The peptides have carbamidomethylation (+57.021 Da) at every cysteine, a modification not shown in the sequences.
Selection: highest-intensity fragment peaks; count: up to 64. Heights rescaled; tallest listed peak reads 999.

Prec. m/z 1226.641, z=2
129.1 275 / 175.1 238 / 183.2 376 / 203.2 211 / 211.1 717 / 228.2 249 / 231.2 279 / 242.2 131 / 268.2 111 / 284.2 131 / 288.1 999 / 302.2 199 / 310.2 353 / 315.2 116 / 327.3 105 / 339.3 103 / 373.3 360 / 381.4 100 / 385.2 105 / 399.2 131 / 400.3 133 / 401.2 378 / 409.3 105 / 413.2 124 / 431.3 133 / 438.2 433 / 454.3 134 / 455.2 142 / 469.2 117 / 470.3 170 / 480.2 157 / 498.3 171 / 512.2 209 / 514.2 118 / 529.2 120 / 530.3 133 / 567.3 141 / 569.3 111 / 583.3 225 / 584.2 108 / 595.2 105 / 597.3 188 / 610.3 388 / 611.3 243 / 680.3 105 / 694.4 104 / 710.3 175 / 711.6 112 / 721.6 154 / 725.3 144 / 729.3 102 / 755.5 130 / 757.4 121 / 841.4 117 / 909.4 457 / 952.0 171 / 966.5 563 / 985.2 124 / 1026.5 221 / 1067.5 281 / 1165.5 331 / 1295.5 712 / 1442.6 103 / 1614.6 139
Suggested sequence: VMGLPIVQGDFPMTGPGPQELIR
Estimated confidence: 99%
Calculated mass: 2451.2654 Da
Matched intensity: 43%
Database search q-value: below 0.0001
Organism: Salmonella phage
Precursor neutral mass: 2451.267 Da
Peak labels:
129.1 275 "?" / 175.1 238 "y1" / 183.2 376 "?" / 203.2 211 "a2" / 211.1 717 "?" / 228.2 249 "?" / 231.2 279 "b2" / 242.2 131 "?" / 268.2 111 "?" / 284.2 131 "?" / 288.1 999 "b3 or y2" / 302.2 199 "?" / 310.2 353 "?" / 315.2 116 "?" / 327.3 105 "?" / 339.3 103 "?" / 373.3 360 "?" / 381.4 100 "?" / 385.2 105 "?" / 399.2 131 "?" / 400.3 133 "?" / 401.2 378 "b4 or y3" / 409.3 105 "?" / 413.2 124 "?" / 431.3 133 "?" / 438.2 433 "?" / 454.3 134 "?" / 455.2 142 "?" / 469.2 117 "?" / 470.3 170 "?" / 480.2 157 "b5-H2O" / 498.3 171 "b5" / 512.2 209 "y4-H2O" / 514.2 118 "?" / 529.2 120 "?" / 530.3 133 "y4" / 567.3 141 "?" / 569.3 111 "?" / 583.3 225 "a6" / 584.2 108 "?" / 595.2 105 "?" / 597.3 188 "?" / 610.3 388 "?" / 611.3 243 "b6" / 680.3 105 "?" / 694.4 104 "?" / 710.3 175 "b7" / 711.6 112 "?" / 721.6 154 "?" / 725.3 144 "?" / 729.3 102 "?" / 755.5 130 "y6" / 757.4 121 "?" / 841.4 117 "?" / 909.4 457 "y8" / 952.0 171 "?" / 966.5 563 "y9" / 985.2 124 "?" / 1026.5 221 "y19(2+)" / 1067.5 281 "y10" / 1165.5 331 "?" / 1295.5 712 "y12" / 1442.6 103 "y13" / 1614.6 139 "y15"

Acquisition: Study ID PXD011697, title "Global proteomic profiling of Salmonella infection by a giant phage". The sample material stems from Salmonella phage SPN3US. Digestion was done with trypsin. Instrument for these spectra: Orbitrap Fusion Lumos. Fragment masses are of low resolution, good to about 0.5 m/z.